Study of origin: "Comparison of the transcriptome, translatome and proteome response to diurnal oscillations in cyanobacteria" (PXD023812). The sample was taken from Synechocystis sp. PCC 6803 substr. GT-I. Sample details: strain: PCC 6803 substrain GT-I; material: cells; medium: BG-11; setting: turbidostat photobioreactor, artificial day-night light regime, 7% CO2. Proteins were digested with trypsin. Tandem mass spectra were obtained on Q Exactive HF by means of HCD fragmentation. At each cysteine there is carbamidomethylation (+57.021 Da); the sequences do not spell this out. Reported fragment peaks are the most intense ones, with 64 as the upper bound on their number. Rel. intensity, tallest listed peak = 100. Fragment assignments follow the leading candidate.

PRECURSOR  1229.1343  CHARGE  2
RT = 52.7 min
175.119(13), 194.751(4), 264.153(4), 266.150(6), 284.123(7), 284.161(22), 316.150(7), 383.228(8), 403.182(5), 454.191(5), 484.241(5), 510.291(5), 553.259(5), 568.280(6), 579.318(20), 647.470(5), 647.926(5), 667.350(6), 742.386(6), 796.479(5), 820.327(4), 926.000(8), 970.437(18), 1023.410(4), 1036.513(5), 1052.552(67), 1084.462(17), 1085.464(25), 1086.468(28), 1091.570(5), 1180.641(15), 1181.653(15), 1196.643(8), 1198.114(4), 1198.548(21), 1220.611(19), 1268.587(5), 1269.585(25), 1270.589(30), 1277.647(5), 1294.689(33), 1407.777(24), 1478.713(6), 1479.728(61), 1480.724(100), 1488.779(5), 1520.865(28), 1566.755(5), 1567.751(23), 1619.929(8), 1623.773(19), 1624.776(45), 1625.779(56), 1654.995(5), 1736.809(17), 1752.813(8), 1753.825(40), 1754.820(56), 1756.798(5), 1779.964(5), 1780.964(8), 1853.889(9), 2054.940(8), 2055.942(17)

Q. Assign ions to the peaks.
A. 175.119: y1 +R | 579.318: y5 | 742.386: y6 +Y | 1052.552: y9 +PNV | 1180.641: y10 +K | 1294.689: y11 +N | 1407.777: y12 +L | 1520.865: y13 +L | 1619.929: y14 +V | 1779.964: y15 +C | 926.000: y16^2 +A | 1277.647: y11-17 | 820.327: b7-18 | 1220.611: precursor-17^2 | 1181.653: y10 iso1 | 1780.964: y15 iso1

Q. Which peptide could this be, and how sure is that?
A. YLTNDACVLLNKPNVYGSIFR
Estimated confidence: very high
Alternative assignments: none found

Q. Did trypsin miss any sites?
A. Zero.

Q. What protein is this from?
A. Probable adenylyltransferase/sulfurtransferase MoeZ (moeB, P74344), residues 143 to 163.

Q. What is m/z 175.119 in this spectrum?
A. For m/z 175.119, the assignment is y1: the last residue (R), charge 1+.